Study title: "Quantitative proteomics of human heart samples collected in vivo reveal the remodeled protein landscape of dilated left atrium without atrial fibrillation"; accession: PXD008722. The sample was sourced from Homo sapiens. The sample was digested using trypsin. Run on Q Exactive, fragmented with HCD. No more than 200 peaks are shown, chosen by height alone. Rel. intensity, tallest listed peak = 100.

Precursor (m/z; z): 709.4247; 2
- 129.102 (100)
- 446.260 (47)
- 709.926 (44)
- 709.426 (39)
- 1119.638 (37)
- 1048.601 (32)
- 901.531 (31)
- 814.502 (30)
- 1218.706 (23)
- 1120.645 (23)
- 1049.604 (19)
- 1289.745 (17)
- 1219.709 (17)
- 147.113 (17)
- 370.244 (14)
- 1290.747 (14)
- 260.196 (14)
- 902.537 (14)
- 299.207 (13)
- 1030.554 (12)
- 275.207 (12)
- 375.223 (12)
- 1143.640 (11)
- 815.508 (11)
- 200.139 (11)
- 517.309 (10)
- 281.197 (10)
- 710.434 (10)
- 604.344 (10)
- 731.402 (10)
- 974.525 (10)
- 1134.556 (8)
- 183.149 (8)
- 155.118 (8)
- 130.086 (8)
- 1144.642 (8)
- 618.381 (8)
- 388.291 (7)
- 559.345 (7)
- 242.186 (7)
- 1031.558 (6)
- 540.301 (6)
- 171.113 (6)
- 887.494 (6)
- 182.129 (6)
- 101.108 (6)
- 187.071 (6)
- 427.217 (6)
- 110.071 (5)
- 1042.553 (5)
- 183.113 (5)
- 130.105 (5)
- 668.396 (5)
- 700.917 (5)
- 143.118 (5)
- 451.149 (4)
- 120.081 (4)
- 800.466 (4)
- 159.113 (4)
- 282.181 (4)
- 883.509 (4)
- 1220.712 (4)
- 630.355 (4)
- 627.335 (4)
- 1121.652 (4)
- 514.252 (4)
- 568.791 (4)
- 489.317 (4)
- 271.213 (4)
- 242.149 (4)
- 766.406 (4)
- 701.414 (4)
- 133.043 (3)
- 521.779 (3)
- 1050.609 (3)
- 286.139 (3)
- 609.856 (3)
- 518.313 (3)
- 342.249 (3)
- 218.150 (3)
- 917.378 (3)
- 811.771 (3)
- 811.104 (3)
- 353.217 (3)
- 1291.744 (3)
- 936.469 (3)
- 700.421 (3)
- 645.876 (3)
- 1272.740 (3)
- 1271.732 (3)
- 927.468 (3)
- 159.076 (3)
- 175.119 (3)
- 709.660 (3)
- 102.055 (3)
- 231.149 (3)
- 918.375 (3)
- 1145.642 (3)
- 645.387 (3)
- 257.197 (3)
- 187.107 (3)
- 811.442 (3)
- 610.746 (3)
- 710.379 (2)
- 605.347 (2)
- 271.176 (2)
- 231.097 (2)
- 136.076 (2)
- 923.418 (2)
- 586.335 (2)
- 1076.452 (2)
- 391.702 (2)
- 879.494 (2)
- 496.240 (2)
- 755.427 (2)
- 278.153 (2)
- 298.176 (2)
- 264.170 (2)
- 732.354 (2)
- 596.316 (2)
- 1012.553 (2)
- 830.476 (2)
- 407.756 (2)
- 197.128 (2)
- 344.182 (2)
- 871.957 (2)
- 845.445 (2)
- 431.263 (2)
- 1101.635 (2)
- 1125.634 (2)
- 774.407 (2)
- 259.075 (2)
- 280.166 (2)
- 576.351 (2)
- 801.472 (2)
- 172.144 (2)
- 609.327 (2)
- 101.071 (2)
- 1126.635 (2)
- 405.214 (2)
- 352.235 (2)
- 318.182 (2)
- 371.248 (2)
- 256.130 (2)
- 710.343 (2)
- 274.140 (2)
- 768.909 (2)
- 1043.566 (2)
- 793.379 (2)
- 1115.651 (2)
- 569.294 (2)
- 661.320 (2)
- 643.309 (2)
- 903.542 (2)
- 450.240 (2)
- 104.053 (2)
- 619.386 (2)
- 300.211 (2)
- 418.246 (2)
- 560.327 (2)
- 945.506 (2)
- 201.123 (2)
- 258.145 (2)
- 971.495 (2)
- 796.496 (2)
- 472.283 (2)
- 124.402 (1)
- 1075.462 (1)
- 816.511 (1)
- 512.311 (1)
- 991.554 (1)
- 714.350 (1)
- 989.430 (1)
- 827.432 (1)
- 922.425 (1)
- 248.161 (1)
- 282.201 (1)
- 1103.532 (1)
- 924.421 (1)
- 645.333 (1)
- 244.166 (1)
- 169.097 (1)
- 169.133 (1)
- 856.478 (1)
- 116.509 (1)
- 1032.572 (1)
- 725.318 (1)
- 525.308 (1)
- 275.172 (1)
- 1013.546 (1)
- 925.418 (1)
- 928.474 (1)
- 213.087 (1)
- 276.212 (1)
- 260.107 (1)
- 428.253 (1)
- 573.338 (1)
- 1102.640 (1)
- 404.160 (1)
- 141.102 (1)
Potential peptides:
1. KAVAFSPVTELKK (confidence 99%)
Elemental formula: C66H112N16O18 | Precursor error: +0.6 ppm | Bonds covered: 10 of 12 | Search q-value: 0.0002 | Protein match: ATP-dependent 6-phosphofructokinase, liver type (PFKL, P17858) | Order taken from the database: P7-V8, T9-E10
Peak assignments: 101.108: a1 | 102.055: immonium E | 120.081: immonium F | 129.102: y1-H2O | 130.086: y1-NH3 | 130.105: y1-H2O 13C | 143.118: internal AV-CO | 147.113: y1 | 169.133: internal PV-CO | 171.113: internal AV | 172.144: a2 | 182.129: b2-H2O | 183.113: b2-NH3 | 197.128: internal PV | 200.139: b2 | 201.123: internal VT | 213.087: internal TE-H2O | 231.097: internal TE | 242.149: internal AVA | 242.186: internal LK | 257.197: y2-H2O | 271.213: a3 | 275.207: y2 | 276.212: y2 13C | 280.166: internal PVT-H2O | 281.197: b3-H2O | 282.181: b3-NH3 | 282.201: b3-H2O 13C | 298.176: internal PVT | 299.207: b3 | 300.211: b3 13C | 318.182: internal VAF | 342.249: a4 | 344.182: internal TEL | 352.235: b4-H2O | 353.217: b4-NH3 | 370.244: b4 | 371.248: b4 13C | 388.291: y3 | 405.214: internal VAFS | 407.756: y7++ | 427.217: internal PVTE | 489.317: a5 | 517.309: b5 | 518.313: b5 13C | 540.301: internal PVTEL | 560.327: y10++ | 576.351: a6 | 586.335: b6-H2O | 604.344: b6 | 605.347: b6 13C | 609.856: y11++ | 618.381: y5 | 619.386: y5 13C | 668.396: internal PVTELK | 700.421: p-H2O++ | 700.917: p-NH3++ | 701.414: p-NH3++ 13C | 709.426: p++ | 709.926: p++ 13C | 710.434: p++ 13C2 | 796.496: y7-H2O | 800.466: b8 | 801.472: b8 13C | 814.502: y7 | 815.508: y7 13C | 816.511: y7 13C2 | 883.509: b9-H2O | 901.531: y8 | 902.537: y8 13C | 903.542: y8 13C2 | 1012.553: b10-H2O | 1030.554: b10 | 1031.558: b10 13C | 1048.601: y9 | 1049.604: y9 13C | 1050.609: y9 13C2 | 1101.635: y10-H2O | 1102.640: y10-H2O 13C | 1115.651: a11 | 1119.638: y10 | 1120.645: y10 13C | 1121.652: y10 13C2 | 1125.634: b11-H2O | 1126.635: b11-H2O 13C | 1143.640: b11 | 1144.642: b11 13C | 1145.642: b11 13C2 | 1218.706: y11 | 1219.709: y11 13C | 1220.712: y11 13C2 | 1271.732: b12 | 1272.740: b12 13C | 1289.745: y12 | 1290.747: y12 13C | 1291.744: y12 13C2